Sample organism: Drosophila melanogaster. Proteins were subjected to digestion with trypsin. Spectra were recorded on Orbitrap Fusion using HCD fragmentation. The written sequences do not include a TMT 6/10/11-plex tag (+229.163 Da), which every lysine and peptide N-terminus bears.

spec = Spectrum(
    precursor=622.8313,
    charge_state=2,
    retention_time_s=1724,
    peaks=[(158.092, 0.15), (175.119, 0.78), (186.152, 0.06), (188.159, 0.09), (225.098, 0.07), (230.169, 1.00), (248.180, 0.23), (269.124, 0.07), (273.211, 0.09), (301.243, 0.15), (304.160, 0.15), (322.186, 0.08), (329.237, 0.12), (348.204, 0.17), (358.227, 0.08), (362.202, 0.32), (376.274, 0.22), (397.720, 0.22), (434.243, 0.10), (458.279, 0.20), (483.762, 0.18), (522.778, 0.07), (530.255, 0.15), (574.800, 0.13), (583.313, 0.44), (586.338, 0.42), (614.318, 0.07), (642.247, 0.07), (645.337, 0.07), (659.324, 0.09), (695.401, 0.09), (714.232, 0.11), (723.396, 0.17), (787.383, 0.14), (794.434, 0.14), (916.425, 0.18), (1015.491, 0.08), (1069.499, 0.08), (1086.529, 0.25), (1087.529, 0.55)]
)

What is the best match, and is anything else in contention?
VEQHAFER 0.99

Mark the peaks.
m/z 230.17: whole tag
m/z 175.12: y1+
m/z 586.34: b3+
m/z 362.20: b4++
m/z 397.72: b5++
m/z 458.28: b2+
m/z 916.43: y7+
m/z 723.40: b4+
m/z 301.24: a1+
m/z 158.09: y1-NH3+
m/z 304.16: y2+
m/z 787.38: y6+
m/z 794.43: b5+
m/z 329.24: b1+
m/z 659.32: y5+
m/z 695.40: a4+
m/z 614.32: parent-NH3++

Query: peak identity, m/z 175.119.
m/z 175.119 represents y1+, namely the last residue (R), charge 1+.